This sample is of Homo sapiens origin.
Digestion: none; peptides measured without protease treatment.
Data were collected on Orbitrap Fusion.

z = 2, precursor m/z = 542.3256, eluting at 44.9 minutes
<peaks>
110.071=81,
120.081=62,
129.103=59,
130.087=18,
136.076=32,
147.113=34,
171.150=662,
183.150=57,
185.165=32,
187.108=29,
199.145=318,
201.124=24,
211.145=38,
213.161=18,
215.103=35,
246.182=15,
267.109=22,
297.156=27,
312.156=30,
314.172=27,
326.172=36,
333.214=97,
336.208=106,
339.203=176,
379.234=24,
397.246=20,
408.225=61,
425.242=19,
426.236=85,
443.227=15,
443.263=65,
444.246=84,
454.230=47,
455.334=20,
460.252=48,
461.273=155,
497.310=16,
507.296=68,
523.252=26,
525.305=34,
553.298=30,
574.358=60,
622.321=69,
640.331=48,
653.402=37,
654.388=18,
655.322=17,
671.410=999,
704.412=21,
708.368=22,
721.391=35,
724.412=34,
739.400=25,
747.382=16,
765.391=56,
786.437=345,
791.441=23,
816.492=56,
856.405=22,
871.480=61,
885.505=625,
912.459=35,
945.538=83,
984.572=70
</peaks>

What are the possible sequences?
{"VVVDPIQSVK": "99%"}

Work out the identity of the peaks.
129.103 [y1-H2O] | 130.087 [y1-NH3] | 147.113 [y1] | 171.150 [a2] | 183.150 [internal-PI-CO] | 187.108 [internal-SV] | 199.145 [b2] | 211.145 [internal-PI] | 215.103 [internal-VD] | 246.182 [y2] | 312.156 [internal-VDP] | 314.172 [internal-VVD] | 326.172 [internal-DPI] | 333.214 [y3] | 336.208 [y6^2] | 339.203 [internal-PIQ] | 425.242 [internal-VDPI] | 426.236 [internal-PIQS] | 443.263 [y4-H2O] | 444.246 [y4-NH3] | 454.230 [internal-DPIQ] | 461.273 [y4] | 525.305 [internal-PIQSV] | 574.358 [y5] | 653.402 [y6-H2O] | 654.388 [y6-NH3] | 671.410 [y6] | 786.437 [y7] | 885.505 [y8] | 984.572 [y9]

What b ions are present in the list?
b2.